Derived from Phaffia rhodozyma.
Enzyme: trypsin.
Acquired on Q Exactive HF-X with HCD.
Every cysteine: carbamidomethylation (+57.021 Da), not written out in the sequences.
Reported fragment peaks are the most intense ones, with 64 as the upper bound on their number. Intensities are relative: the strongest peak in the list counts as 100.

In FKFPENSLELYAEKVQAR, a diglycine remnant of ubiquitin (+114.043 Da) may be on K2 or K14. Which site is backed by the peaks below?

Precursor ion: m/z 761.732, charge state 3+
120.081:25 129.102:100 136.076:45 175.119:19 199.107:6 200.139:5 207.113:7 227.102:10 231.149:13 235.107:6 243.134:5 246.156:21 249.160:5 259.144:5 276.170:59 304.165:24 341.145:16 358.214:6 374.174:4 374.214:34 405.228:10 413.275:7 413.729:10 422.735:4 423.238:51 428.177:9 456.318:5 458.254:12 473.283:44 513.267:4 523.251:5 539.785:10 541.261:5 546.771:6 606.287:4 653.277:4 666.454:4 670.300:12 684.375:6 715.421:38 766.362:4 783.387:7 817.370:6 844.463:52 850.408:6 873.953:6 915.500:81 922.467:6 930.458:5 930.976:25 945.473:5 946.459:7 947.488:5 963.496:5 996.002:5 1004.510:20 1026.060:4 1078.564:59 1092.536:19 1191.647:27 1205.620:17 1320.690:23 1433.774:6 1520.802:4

FKFPENSLELYAEK(gg)VQAR, modified at K14. Agreement with b2 at 276.170, y7 at 915.500 and y8 at 1078.564 is found for K14 but not for K2.

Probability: 0.99
Peak identities: y1 175.119 | y2 246.156 | y3 374.214 | y4 473.283 | y5 715.421 | y5^2 358.214 | y6 844.463 | y6^2 422.735 | y7 915.500 | y7^2 458.254 | y8 1078.564 | y8^2 539.785 | y9 1191.647 | y10 1320.690 | y11 1433.774 | y12 1520.802 | y15^2 930.976 | y16^2 1004.510 | b2 276.170 | b3 423.238 | b7 850.408 | b8 963.496 | b9 1092.536 | b9^2 546.771 | b10 1205.620 | y6-18^2 413.729 | y15-17^2 922.467 | y16-17^2 996.002 | b2-17 259.144 | b3-18 405.228 | b8-17 946.459 | int PE-28 199.107 | int YA-28 207.113 | int PE 227.102 | int YA 235.107 | int LE 243.134 | int PEN 341.145 | int FPE 374.174 | int PENS 428.177 | int PENSL 541.261 | int YAEK(gg) 606.287 | int PENSLE 670.300 | immonium F 120.081 | immonium Y 136.076